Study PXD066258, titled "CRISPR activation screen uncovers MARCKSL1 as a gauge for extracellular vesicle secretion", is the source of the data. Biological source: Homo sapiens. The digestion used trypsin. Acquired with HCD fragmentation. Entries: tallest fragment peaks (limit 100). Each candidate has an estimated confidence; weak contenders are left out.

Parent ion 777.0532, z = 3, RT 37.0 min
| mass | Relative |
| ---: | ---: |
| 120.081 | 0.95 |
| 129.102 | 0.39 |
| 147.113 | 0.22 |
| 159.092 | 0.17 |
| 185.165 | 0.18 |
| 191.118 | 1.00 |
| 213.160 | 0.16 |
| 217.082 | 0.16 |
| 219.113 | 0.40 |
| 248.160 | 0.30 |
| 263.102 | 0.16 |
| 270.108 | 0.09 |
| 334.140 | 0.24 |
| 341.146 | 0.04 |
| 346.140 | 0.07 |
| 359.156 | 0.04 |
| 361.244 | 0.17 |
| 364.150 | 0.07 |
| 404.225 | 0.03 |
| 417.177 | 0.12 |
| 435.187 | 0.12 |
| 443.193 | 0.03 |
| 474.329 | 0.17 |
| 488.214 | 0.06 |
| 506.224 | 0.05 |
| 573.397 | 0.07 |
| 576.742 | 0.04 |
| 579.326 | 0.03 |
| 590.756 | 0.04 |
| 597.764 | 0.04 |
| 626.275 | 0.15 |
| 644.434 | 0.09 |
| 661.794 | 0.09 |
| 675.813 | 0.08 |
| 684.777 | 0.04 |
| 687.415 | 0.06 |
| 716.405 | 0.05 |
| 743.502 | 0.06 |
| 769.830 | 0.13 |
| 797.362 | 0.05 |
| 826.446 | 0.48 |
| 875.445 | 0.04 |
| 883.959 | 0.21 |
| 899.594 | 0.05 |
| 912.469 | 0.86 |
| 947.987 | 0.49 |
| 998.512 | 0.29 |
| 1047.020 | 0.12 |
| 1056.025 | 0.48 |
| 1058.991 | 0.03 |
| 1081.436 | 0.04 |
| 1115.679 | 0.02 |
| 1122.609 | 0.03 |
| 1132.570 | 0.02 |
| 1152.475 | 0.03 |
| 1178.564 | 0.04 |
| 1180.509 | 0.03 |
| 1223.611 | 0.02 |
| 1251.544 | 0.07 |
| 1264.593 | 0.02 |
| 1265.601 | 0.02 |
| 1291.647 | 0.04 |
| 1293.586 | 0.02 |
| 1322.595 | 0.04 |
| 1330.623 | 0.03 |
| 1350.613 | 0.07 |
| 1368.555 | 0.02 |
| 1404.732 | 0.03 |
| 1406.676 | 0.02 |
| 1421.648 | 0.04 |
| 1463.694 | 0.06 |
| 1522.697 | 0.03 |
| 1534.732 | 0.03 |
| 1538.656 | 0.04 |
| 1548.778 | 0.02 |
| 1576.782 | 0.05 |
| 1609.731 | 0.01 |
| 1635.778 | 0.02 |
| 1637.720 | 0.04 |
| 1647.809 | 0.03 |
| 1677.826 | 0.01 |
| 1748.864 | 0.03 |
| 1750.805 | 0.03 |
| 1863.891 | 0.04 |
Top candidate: AFDTAGN[+0.9840]GYC[+57.0215]RSEGVVAVLLTK (firm, 99%)
PTMs: deamidation on N7 and carbamidomethylation on C10
Precursor mass error: -1.8 ppm
Intensity explained: 79%
Backbone bonds with an ion: 15 of 21
Protein: Fatty acid synthase (FASN, P49327)
Observed mass: 2328.138 Da
Residues whose order the peaks leave open: A1-F2, G8-Y9, C10-E13, G14-V15
Peaks accounted for:
120.081: F immonium
129.102: y1-H2O
147.113: y1
185.165: int. VL-CO
191.118: a2
213.160: int. VL
217.082: int. DT
219.113: b2
248.160: y2
263.102: int. FD
334.140: b3
346.140: int. FDT-H2O
361.244: y3
364.150: int. FDT
417.177: b4-H2O
435.187: b4
474.329: y4
488.214: b5-H2O
506.224: b5
573.397: y5
644.434: y6
716.405: y13++
743.502: y7
826.446: y15++
875.445: y16-NH3++
883.959: y16++
899.594: y9
912.469: y17++
947.987: y18++
998.512: y19++
1047.020: y20-H2O++
1056.025: y20++